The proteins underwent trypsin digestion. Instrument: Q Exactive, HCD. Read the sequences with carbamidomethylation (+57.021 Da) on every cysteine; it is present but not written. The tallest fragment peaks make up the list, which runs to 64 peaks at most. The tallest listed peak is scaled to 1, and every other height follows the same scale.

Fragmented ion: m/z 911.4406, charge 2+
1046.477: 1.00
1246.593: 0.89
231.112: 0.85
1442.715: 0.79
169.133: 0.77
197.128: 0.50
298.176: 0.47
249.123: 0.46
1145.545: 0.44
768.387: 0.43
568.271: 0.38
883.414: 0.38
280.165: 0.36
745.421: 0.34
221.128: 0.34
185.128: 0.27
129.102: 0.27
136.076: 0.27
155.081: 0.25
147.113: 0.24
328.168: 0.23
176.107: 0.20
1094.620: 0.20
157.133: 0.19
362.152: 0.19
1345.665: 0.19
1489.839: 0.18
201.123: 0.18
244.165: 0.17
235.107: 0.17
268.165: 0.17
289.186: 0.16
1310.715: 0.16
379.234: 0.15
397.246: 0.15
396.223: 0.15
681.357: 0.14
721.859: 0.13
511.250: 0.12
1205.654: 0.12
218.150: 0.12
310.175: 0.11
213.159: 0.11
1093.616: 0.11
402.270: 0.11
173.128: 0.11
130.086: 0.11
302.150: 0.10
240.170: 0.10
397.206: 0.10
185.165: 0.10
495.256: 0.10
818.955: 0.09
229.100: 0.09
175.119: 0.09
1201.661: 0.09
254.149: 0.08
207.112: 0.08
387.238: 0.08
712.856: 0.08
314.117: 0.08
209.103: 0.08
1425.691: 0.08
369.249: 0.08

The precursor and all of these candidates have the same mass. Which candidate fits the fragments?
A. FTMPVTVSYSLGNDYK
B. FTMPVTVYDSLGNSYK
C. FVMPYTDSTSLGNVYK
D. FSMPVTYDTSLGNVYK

Answer: B, FTMPVTVYDSLGNSYK.

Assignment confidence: near certain, 99%
Labelled peaks: 147.113 y_1 | 310.175 y_2 | 397.206 y_3 | 511.250 y_4 | 568.271 y_5 | 681.357 y_6 | 768.387 y_7 | 883.414 y_8 | 1046.477 y_9 | 1145.545 y_10 | 1246.593 y_11 | 1345.665 y_12 | 1442.715 y_13 | 721.859 y_13(2+) | 249.123 b_2 | 129.102 y_1-H2O | 130.086 y_1-NH3 | 712.856 y_13-H2O(2+) | 231.112 b_2-H2O | 362.152 b_3-H2O | 221.128 a_2 | 169.133 PV-CO internal | 173.128 VT-CO internal | 197.128 PV internal | 201.123 VT internal | 229.100 MP internal | 280.165 PVT-H2O internal | 298.176 PVT internal | 328.168 MPV internal | 397.246 PVTV internal | 136.076 immonium Y